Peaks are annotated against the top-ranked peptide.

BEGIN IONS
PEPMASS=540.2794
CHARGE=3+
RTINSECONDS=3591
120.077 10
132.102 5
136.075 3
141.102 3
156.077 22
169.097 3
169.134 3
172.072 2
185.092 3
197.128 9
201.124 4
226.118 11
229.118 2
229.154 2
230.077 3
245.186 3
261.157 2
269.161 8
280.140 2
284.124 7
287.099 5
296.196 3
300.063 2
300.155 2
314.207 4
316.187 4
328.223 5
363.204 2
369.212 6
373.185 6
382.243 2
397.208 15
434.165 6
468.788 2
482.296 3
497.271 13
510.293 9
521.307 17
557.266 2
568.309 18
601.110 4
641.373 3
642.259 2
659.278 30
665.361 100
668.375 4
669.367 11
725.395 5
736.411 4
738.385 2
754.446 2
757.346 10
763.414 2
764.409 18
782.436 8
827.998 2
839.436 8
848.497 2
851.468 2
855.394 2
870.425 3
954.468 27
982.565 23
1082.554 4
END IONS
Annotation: 665.361 y6; 954.468 b10; 156.077 y1; 764.409 b8-H2O; 568.309 y5; 521.307 b5; 397.208 int PADI; 497.271 y4; 226.118 int PQ; 510.293 int PADII; 197.128 b2; 269.161 y2; 839.436 b9; 284.124 int DPA; 373.185 int PQF; 725.395 b7; 287.099 int GGGD; 201.124 int DI-CO; 668.375 b6; 141.102 int PA-CO; 296.196 b3; 230.077 int GGD; 169.134 a2; 169.097 int PA; 229.118 int DI; 382.243 y3; 172.072 int GGG; 300.155 int ADI
Candidate: VPVPQFGGGDPADIIH, 98%
Mods: none | Elemental formula: C74H111N19O22 | Monoisotopic mass: 1617.8151 Da | Matched intensity: 65% | Backbone bonds with an ion: 12 of 15 | From protein: Integral membrane protein 2C (ITM2C, Q9NQX7) | Position in protein: 131-146 | Precursor neutral mass: 1617.816 Da | Order taken from the database: V1-P2, P4-Q5

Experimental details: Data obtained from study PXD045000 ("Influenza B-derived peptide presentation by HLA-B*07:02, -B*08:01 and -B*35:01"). The sample derives from Homo sapiens. The sample: strain: C1R.B*07:02; material: B-lymphoblastoid cells; genotype: transfected with HLA-B*07:02; treatment: uninfected; extract: HLA class I peptides immunopurified with W6/32 antibody; fraction: pool 2. Enzyme: none (no digestion step). Data were collected on Q Exactive.